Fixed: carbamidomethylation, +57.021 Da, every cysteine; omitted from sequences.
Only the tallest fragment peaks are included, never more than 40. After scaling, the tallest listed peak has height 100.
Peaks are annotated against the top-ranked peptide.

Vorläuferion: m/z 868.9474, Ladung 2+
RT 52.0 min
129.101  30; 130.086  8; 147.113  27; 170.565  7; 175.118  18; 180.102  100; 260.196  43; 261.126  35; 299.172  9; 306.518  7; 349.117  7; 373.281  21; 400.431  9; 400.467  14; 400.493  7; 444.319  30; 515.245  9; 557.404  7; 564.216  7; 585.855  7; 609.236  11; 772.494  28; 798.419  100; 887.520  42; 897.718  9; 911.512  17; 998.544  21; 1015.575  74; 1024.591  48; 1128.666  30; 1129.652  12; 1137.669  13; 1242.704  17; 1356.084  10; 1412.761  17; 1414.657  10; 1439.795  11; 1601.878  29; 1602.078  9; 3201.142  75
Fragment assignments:
* 147.113 = y1 +K
* 260.196 = y2 +L
* 373.281 = y3 +I
* 444.319 = y4 +A
* 557.404 = y5 +I
* 772.494 = y7 +SQ
* 887.520 = y8 +D
* 1015.575 = y9 +Q
* 1128.666 = y10 +L
* 1242.704 = y11 +N
* 261.126 = b2 +IM[Oxidation]
* 609.236 = b5 +SM[Oxidation]N
* 129.101 = y1-H2O
* 130.086 = y1-NH3
* 998.544 = y9-NH3
* 349.117 = internal SM[Oxidation]N
Top hit: IM[Oxidation]SM[Oxidation]NLQDSQIAILK 99%
Mods: oxidation on M2 and oxidation on M4 | Precursor error: -2.6 ppm | Intensity explained: 44% | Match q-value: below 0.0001 | Protein match: Rna-binding ras-gap sh3 binding protein related (A0A3Q0KDZ3)
Apparently also in the isolation window: NALSSQIIIPQNQVGR/2 at m/z 869.48, with y1 175.118, b3 299.172, y7 798.419, y9 1024.591, y10 1137.669, y13 1439.795

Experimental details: This sample is of Schistosoma mansoni origin. Recorded for this sample: material: esophageal fragment of adult worm; time: adult, 45 days after mouse infection. Enzyme: trypsin. Spectrometer: Q Exactive HF.